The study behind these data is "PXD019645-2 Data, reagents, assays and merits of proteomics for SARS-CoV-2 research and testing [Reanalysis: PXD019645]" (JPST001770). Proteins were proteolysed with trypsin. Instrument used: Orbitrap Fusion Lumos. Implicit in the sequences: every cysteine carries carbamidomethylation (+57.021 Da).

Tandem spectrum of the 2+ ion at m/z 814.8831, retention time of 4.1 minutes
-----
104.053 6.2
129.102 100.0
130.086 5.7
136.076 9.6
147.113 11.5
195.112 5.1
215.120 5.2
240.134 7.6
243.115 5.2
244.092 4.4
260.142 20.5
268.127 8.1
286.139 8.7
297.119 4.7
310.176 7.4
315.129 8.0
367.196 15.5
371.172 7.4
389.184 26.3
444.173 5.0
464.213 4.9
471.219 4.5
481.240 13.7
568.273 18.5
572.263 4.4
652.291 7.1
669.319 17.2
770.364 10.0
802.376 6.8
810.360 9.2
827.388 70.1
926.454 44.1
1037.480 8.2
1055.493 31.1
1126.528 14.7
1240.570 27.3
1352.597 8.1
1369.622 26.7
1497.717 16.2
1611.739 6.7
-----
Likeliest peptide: MKENAEVGTTSNGYK (99%)
Chemical formula: C67H109N19O26S
Mass error: +0.3 ppm
Intensity explained: 95%
Cleavages seen: 14 of 14
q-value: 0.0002
Order taken from the database: none
Peak annotations: 104.053 immonium M, 129.102 y1-H2O, 130.086 y1-NH3, 136.076 immonium Y, 147.113 y1, 243.115 b2-NH3, 244.092 int EN, 260.142 b2, 268.127 int EVG-H2O, 286.139 int EVG, 297.119 int ENA-H2O, 310.176 y2, 315.129 int ENA, 367.196 y3, 371.172 b3-H2O, 389.184 b3, 444.173 int ENAE, 464.213 y4-NH3, 481.240 y4, 568.273 y5, 652.291 y6-NH3, 669.319 y6, 770.364 y7, 802.376 b7, 810.360 y8-NH3, 827.388 y8, 926.454 y9, 1037.480 y10-H2O, 1055.493 y10, 1126.528 y11, 1240.570 y12, 1352.597 y13-NH3, 1369.622 y13, 1497.717 y14